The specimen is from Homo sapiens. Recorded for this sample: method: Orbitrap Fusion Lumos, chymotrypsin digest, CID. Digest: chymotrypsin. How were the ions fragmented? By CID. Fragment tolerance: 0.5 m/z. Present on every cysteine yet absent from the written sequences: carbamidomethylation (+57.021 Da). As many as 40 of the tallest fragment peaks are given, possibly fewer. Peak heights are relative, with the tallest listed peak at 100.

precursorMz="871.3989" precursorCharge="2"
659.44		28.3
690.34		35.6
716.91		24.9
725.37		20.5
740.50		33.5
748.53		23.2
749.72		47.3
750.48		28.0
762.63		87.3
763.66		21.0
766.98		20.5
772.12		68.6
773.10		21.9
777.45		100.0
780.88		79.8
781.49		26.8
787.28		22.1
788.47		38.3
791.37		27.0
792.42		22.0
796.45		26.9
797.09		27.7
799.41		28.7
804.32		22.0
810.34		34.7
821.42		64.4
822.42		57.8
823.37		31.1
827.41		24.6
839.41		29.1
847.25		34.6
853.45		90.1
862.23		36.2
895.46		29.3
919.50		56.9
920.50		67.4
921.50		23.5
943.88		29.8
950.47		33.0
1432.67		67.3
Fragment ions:
716.91	b13++
748.53	b7
780.88	b14++
847.25	b8
862.23	p-H2O++
895.46	y7
1432.67	b13
Proposed peptide: LGADM(+15.99)EDVCGRLVQY
Estimated confidence: medium, 65%
Other contenders: nothing close
Observed mass: 1740.783 Da